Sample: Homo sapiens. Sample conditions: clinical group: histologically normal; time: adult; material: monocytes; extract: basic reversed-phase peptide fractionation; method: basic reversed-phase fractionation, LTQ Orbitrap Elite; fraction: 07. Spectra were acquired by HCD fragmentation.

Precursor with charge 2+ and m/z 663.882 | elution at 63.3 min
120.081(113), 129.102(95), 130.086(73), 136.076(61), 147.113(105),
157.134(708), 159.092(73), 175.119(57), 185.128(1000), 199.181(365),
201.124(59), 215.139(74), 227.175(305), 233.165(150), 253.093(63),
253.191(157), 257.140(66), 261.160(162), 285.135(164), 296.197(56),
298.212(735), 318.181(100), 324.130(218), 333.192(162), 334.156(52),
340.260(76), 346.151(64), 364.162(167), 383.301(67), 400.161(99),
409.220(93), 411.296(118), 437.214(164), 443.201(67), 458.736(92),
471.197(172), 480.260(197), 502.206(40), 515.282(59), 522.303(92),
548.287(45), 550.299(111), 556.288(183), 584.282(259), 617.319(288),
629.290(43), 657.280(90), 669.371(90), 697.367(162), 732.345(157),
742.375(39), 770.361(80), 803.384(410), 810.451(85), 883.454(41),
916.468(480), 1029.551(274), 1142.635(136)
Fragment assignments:
| m/z | ion |
|---|---|
| 147.113 | y(1) +K |
| 333.192 | y(2) +W |
| 480.260 | y(3) +F |
| 617.319 | y(4) +H |
| 732.345 | y(5) +D |
| 803.384 | y(6) +A |
| 916.468 | y(7) +L |
| 458.736 | y(7)++ |
| 1029.551 | y(8) +L |
| 515.282 | y(8)++ |
| 1142.635 | y(9) +L |
| 185.128 | b(2) +AL |
| 298.212 | b(3) +L |
| 411.296 | b(4) +L |
| 129.102 | y(1)-H2O |
| 130.086 | y(1)-NH3 |
| 157.134 | a(2) |
| 383.301 | a(4) |
| 199.181 | internal LL-CO |
| 227.175 | internal LL |
| 253.093 | internal DH |
| 257.140 | internal HF-CO |
| 285.135 | internal HF |
| 324.130 | internal ADH |
| 334.156 | internal FW |
| 340.260 | internal LLL |
| 400.161 | internal DHF |
| 437.214 | internal LADH |
| 471.197 | internal ADHF |
| 120.081 | F immonium |
| 159.092 | W immonium |
Suggested sequence: ALLLLADHFWK - 99%
Modified residues: none; Chemical formula: C66H99N15O14; Theoretical neutral mass: 1325.7496 Da; Matched intensity: 73%; Backbone bonds with an ion: 9 of 10; Taxon: Homo sapiens; Order taken from the database: A1-L2